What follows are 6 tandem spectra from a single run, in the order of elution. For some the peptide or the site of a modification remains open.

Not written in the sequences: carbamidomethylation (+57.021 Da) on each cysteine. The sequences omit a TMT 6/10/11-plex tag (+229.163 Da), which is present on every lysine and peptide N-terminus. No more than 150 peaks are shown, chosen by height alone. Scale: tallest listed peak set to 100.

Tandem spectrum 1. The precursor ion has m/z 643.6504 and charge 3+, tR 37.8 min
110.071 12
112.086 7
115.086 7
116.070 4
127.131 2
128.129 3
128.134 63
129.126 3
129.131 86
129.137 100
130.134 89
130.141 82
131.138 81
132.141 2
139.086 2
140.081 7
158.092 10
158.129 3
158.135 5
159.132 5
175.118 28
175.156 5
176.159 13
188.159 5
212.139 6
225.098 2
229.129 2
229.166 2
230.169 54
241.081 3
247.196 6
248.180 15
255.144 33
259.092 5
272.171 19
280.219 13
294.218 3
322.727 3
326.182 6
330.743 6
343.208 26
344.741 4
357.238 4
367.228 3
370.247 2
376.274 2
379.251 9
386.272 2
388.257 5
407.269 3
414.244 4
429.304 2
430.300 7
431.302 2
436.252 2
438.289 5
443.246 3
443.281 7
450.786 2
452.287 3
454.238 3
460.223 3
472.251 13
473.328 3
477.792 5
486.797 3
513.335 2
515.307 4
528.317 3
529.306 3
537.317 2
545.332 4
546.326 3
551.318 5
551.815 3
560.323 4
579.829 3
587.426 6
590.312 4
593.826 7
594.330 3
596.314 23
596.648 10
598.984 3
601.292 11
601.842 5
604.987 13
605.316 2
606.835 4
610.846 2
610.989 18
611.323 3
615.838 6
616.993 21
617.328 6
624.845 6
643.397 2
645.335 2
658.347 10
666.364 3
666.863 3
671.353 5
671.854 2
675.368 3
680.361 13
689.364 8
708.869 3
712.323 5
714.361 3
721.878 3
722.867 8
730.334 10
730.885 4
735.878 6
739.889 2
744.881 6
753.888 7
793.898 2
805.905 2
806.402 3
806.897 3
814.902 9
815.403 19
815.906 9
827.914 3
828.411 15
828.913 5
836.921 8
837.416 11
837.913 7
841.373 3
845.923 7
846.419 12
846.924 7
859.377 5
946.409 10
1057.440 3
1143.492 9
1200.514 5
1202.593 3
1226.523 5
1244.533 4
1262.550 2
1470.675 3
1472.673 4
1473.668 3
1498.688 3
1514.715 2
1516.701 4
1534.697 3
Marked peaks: 112.086 imm R-NH3 | 127.131 tag reporter | 128.129 tag reporter | 128.134 tag reporter | 129.126 tag reporter | 129.131 tag reporter | 129.137 tag reporter | 130.134 tag reporter | 130.141 tag reporter | 131.138 tag reporter | 132.141 tag reporter+i | 158.092 y1-NH3 | 175.118 y1 | 230.169 tag ion | 255.144 y2-NH3 | 272.171 y2 | 294.218 b1^2 | 326.182 y3-NH3 | 343.208 y3 | 344.741 b2^2 | 379.251 b3-H3PO4^2 | 443.281 b4-H3PO4^2 | 454.238 y4-H2O | 472.251 y4 | 486.797 b5-H3PO4^2 | 551.318 b6-H3PO4^2 | 551.815 b6-H3PO4^2+i | 587.426 b1 | 601.292 y5 | 610.989 parent-H3PO4^3 | 611.323 parent-H3PO4^3+i | 615.838 b7-H3PO4^2 | 680.361 b8-H3PO4^2 | 712.323 y6-H2O | 730.334 y6 | 744.881 b9-H3PO4^2 | 841.373 y7-H2O | 859.377 y7 | 946.409 y8 | 1057.440 y9-NH3 | 1143.492 y10-H3PO4 | 1244.533 y11-H3PO4
Peptide: KTS(ph)QSEEEEAPR
Est. probability: 0.98
Also possible: n/a
Molecular formula: C71[13C]8H132N19[15N]2O32P
Mass error: -0.0 ppm
Residues the ladder does not order: S3-Q4

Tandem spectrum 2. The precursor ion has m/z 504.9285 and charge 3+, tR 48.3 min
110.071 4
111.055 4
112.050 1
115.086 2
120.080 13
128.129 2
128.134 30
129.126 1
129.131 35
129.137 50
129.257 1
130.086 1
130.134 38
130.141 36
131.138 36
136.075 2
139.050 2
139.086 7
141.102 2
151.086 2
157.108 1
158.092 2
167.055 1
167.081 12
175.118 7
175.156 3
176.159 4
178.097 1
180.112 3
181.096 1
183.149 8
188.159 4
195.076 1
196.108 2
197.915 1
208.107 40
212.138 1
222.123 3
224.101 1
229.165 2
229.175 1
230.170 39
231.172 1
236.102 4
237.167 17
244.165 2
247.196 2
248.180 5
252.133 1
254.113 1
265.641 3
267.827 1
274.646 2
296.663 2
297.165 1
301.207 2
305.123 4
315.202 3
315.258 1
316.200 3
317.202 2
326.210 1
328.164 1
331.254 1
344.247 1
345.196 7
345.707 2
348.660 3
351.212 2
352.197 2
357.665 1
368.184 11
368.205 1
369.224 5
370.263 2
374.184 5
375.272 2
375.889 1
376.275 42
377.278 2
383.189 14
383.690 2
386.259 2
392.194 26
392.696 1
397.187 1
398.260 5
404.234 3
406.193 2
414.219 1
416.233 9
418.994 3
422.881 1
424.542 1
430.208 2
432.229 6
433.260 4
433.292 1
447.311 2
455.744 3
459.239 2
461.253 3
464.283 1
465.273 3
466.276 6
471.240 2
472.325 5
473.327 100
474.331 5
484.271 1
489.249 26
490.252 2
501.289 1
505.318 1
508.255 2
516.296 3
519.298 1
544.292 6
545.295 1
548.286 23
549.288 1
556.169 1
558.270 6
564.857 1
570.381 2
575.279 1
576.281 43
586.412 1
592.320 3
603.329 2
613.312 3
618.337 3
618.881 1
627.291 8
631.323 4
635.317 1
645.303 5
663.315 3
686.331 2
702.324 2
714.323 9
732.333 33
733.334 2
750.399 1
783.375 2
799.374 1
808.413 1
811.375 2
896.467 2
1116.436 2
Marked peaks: 128.129 tag reporter | 128.134 tag reporter | 129.126 tag reporter | 129.131 tag reporter | 129.137 tag reporter | 130.134 tag reporter | 130.141 tag reporter | 131.138 tag reporter | 230.170 tag ion | 231.172 tag ion+i | 237.167 y2^2 | 345.196 b1 | 376.275 y1 | 377.278 y1+i | 404.234 a2 | 414.219 b2-H2O | 432.229 b2 | 461.253 a3 | 471.240 b3-H2O | 473.327 y2 | 474.331 y2+i | 489.249 b3 | 490.252 b3+i | 548.286 a4 | 549.288 a4+i | 558.270 b4-H2O | 576.281 b4 | 586.412 y3 | 635.317 a5 | 645.303 b5-H2O | 663.315 b5 | 732.333 b6-H3PO4 | 733.334 b6-H3PO4+i
Peptide: DSGSSS(ph)PLPK
Est. probability: 0.98
Also possible: n/a
Molecular formula: C56[13C]8H108N13[15N]2O24P
Mass error: -0.1 ppm
Residues the ladder does not order: S6-P7

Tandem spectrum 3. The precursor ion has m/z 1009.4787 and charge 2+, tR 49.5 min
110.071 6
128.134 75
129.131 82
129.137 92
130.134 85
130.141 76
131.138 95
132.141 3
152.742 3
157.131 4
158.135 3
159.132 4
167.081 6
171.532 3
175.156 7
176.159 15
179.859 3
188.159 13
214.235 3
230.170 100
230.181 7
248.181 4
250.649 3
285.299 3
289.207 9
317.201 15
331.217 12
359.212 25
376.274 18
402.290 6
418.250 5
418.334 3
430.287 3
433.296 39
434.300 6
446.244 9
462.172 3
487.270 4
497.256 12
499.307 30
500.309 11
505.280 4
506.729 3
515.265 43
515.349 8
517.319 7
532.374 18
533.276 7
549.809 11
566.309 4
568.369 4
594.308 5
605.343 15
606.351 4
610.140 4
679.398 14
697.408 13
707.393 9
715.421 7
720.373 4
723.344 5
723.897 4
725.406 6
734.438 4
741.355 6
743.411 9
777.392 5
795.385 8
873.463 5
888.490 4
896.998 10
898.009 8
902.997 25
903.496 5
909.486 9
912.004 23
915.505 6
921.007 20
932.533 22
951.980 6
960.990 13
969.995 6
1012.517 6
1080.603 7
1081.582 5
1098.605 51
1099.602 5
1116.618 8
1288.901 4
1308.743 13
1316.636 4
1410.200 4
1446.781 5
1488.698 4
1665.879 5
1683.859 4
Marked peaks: 128.134 tag reporter | 129.131 tag reporter | 129.137 tag reporter | 130.134 tag reporter | 130.141 tag reporter | 131.138 tag reporter | 132.141 tag reporter+i | 230.170 tag ion | 289.207 a1 | 317.201 b1 | 376.274 y1 | 402.290 a2 | 430.287 b2 | 433.296 y2 | 434.300 y2+i | 499.307 b3-H2O | 500.309 b3-H2O+i | 517.319 b3 | 605.343 y4 | 606.351 y4+i | 720.373 y5 | 777.392 y6
Peptide: SLSPGAAS(ph)SSSGDGDGK
Est. probability: 0.40
Also possible: SLSPGAASS(ph)SSGDGDGK (prob. 0.20); SLS(ph)PGAASSSSGDGDGK (prob. 0.20); SLSPGAASSS(ph)SGDGDGK (prob. 0.05)

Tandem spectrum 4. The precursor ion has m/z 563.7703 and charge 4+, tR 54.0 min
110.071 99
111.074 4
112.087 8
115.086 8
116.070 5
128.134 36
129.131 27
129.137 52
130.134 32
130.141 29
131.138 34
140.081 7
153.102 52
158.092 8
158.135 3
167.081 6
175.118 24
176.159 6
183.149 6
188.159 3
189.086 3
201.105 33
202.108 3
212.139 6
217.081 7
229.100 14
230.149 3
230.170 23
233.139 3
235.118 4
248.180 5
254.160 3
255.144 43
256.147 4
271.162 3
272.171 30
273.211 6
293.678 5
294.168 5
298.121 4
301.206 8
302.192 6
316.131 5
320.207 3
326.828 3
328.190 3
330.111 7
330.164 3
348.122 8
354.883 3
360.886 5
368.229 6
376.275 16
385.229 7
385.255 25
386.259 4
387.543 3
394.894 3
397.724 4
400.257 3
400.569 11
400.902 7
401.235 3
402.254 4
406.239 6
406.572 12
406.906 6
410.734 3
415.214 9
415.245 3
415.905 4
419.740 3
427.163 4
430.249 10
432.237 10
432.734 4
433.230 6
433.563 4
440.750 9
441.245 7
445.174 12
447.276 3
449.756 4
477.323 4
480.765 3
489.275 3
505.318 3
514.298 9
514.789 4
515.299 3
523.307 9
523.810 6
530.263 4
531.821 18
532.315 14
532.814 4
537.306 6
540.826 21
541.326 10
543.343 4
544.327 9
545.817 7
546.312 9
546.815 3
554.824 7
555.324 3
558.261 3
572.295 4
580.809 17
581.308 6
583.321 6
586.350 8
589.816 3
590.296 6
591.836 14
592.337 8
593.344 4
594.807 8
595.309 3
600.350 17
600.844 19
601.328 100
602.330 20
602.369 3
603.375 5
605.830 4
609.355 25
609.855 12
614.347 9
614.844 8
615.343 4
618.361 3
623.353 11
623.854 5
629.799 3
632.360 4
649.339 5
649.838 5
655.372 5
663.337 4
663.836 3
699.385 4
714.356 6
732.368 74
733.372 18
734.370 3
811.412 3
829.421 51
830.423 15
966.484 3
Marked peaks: 110.071 imm H | 111.074 imm H+i | 112.087 imm R-NH3 | 128.134 tag reporter | 129.131 tag reporter | 129.137 tag reporter | 130.134 tag reporter | 130.141 tag reporter | 131.138 tag reporter | 158.092 y1-NH3 | 175.118 y1 | 189.086 int(SE-CO) | 201.105 int(PM-CO) | 202.108 int(PM-CO)+i | 217.081 int(SE) | 229.100 int(PM) | 230.170 tag ion | 235.118 int(HP) | 254.160 y2-H2O | 255.144 y2-NH3 | 256.147 y2-NH3+i | 272.171 y2 | 273.211 a1 | 293.678 b3^2 | 298.121 int(PMS-H2O) | 301.206 b1 | 316.131 int(PMS) | 328.190 b4-H3PO4^2 | 330.111 int(MSE-H2O) | 330.164 int(SEI) | 348.122 int(MSE) | 368.229 y3-NH3 | 385.255 y3 | 386.259 y3+i | 402.254 a2 | 406.239 b5-H3PO4^2 | 415.214 y7^2 | 430.249 b2 | 445.174 int(PMSE) | 514.298 y4 | 515.299 y4+i | 558.261 int(PMSEI) | 583.321 y5-H2O | 586.350 b3 | 594.807 b8-H3PO4^2 | 595.309 b8-H3PO4^2+i | 601.328 y5 | 602.330 y5+i | 655.372 b4-H3PO4 | 663.337 b9-H3PO4^2 | 663.836 b9-H3PO4^2+i | 714.356 y6-H2O | 732.368 y6 | 733.372 y6+i | 734.370 y6+2i | 811.412 y7-H2O | 829.421 y7 | 830.423 y7+i | 966.484 y8
Peptide: AERS(ph)RS(ph)PLHPMSEIPR
Est. probability: 0.99
Also possible: n/a
Molecular formula: C86[13C]4H153N28[15N]O32P2S
Mass error: -0.7 ppm
Residues the ladder does not order: S4-L8

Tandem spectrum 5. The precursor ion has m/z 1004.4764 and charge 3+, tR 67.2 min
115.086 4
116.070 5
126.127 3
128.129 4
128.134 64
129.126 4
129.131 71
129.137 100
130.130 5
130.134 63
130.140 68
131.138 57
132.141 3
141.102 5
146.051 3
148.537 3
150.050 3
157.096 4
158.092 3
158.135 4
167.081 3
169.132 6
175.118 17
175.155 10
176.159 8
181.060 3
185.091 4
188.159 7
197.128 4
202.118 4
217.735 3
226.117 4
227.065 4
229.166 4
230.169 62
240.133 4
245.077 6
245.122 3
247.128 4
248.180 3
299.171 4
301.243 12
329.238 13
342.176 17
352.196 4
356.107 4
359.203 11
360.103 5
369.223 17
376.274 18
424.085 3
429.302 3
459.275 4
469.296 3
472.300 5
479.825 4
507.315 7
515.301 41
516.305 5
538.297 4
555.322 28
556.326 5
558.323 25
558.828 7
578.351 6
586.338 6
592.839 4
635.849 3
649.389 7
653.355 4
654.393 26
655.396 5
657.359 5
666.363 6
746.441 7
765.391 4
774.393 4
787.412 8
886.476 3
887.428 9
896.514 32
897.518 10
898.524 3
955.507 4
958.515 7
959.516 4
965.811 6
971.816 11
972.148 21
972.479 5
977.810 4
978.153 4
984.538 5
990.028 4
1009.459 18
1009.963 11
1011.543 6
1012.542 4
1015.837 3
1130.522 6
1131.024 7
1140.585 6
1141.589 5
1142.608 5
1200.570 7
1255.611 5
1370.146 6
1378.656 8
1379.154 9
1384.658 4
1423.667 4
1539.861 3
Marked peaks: 126.127 tag reporter | 128.129 tag reporter | 128.134 tag reporter | 129.126 tag reporter | 129.131 tag reporter | 129.137 tag reporter | 130.130 tag reporter | 130.134 tag reporter | 130.140 tag reporter | 131.138 tag reporter | 132.141 tag reporter+i | 157.096 int(PS-CO) | 158.092 y1-NH3 | 167.081 int(PS-H2O) | 169.132 int(VP-CO) | 175.118 y1 | 185.091 int(PS) | 197.128 int(VP) | 227.065 int(ED-H2O) | 230.169 tag ion | 245.077 int(ED) | 245.122 y2-NH3 | 301.243 a1 | 329.238 b1 | 342.176 y3-NH3 | 359.203 y3 | 360.103 int(DED) | 429.302 int(AK) | 472.300 b5^2 | 515.301 b3 | 516.305 b3+i | 538.297 y5-NH3 | 555.322 y5 | 556.326 y5+i | 558.323 b7^2 | 558.828 b7^2+i | 586.338 b4 | 592.839 b8-H3PO4^2 | 654.393 y6 | 655.396 y6+i | 657.359 b9-H3PO4^2 | 765.391 b11-H3PO4^2 | 887.428 b13-H3PO4^2 | 896.514 y8 | 897.518 y8+i | 898.524 y8+2i | 971.816 parent-H3PO4^3 | 972.148 parent-H3PO4^3+i | 972.479 parent-H3PO4^3+2i | 1009.459 b15-H3PO4^2 | 1009.963 b15-H3PO4^2+i | 1011.543 y9 | 1012.542 y9+i | 1130.522 b17-H3PO4^2 | 1131.024 b17-H3PO4^2+i | 1140.585 y10 | 1141.589 y10+i | 1255.611 y11 | 1370.146 b22-H3PO4^2 | 1384.658 y12
Peptide: VADAKGDS(ph)ESEEDEDLEVPVPSR
Est. probability: 0.80
Also possible: VADAKGDSES(ph)EEDEDLEVPVPSR (prob. 0.15)

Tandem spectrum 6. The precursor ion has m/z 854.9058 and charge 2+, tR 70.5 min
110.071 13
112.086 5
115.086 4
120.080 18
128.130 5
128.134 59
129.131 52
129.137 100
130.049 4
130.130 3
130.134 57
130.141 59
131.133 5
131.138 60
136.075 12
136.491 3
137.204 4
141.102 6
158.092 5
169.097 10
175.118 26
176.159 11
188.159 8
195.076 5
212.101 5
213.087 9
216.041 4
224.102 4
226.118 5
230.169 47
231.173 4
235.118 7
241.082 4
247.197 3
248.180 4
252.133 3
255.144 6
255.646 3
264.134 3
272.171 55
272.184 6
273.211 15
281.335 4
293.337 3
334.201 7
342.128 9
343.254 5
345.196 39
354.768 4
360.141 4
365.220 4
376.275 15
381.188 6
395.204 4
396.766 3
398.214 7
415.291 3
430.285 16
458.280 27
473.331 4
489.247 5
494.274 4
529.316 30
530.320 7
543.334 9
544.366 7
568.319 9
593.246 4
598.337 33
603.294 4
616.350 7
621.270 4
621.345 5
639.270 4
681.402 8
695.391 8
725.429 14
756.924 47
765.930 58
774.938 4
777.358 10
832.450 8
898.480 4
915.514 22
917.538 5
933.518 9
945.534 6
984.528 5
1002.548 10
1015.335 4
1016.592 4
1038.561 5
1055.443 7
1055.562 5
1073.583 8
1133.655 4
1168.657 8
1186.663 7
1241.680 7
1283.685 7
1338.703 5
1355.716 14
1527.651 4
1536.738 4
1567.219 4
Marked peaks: 110.071 imm H | 112.086 imm R-NH3 | 128.130 tag reporter | 128.134 tag reporter | 129.131 tag reporter | 129.137 tag reporter | 130.130 tag reporter | 130.134 tag reporter | 130.141 tag reporter | 131.133 tag reporter | 131.138 tag reporter | 158.092 y1-NH3 | 175.118 y1 | 230.169 tag ion | 231.173 tag ion+i | 255.144 y2-NH3 | 272.171 y2 | 345.196 b1 | 381.188 y7-H2O^2 | 398.214 y4-H3PO4 | 430.285 a2 | 458.280 b2 | 529.316 b3 | 530.320 b3+i | 568.319 y6-H3PO4 | 598.337 b4-H3PO4 | 681.402 y7-H3PO4 | 695.391 b5-H3PO4 | 832.450 b6-H3PO4 | 915.514 y9-H3PO4 | 945.534 b7-H3PO4 | 1002.548 b8-H3PO4
Peptide: DLAS(ph)PHLGLGS(ph)PR
Est. probability: 0.99
Also possible: n/a
Molecular formula: C65[13C]4H116N19[15N]O26P2
Mass error: +1.2 ppm
Residues the ladder does not order: S4-S11

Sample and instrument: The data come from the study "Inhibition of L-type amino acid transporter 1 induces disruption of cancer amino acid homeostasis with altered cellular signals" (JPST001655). This one is from Homo sapiens. Experimental condition: material: biliary tract cancer cells; strain: KKU-055; time: 30 min; extract: Fe(III)-IMAC phosphopeptide enrichment. Cleaved with trypsin. Instrument used: Q Exactive.